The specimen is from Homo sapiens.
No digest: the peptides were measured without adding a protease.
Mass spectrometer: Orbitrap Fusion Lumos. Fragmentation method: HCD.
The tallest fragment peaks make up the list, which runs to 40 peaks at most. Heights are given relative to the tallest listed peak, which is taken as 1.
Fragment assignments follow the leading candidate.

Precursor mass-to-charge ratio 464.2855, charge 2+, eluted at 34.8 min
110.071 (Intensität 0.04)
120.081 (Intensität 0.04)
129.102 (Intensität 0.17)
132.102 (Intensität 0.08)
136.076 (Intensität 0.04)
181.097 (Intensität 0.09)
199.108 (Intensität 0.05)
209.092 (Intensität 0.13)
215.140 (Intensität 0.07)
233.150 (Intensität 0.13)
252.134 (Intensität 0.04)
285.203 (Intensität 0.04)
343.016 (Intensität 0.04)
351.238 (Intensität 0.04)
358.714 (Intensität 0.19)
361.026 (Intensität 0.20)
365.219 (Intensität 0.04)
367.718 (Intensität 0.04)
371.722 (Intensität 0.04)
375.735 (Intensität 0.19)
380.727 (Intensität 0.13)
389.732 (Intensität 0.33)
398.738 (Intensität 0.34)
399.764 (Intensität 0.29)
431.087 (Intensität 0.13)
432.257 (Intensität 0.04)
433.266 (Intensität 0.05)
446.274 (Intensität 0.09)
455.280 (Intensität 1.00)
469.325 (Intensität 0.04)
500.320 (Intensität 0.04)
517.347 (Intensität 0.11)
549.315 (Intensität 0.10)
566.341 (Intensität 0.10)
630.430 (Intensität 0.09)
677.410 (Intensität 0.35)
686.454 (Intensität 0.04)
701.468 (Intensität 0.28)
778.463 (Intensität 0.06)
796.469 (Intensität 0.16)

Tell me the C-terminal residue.
It is leucine or isoleucine (L/I).

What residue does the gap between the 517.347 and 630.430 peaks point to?
That is a gap of 113.083, so it matches leucine or isoleucine (L/I) (residue mass 113.084).

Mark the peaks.
132.102	y1 +L
233.150	y2 +T
517.347	y4 +RK
630.430	y5 +L
701.468	y6 +A
351.238	y6²⁺
399.764	y7²⁺ +P
796.469	b7
398.738	b7²⁺
215.140	y2-H2O
500.320	y4-NH3
209.092	b2-H2O
549.315	b5-H2O
677.410	b6-H2O
778.463	b7-H2O
389.732	b7-H2O²⁺
199.108	a2
455.280	precursor-H2O²⁺
285.203	int. RK
469.325	int. ALRK

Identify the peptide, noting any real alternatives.
EPALRKTL (0.99)

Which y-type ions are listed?
y1, y2, y4, y5, y6 and y7.

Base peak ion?
Ion: precursor-H2O²⁺. m/z: 455.280. Corresponds to the whole peptide after loss of water.

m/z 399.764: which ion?
m/z 399.764 = y7²⁺; the last 7 residues (PALRKTL), charge 2+.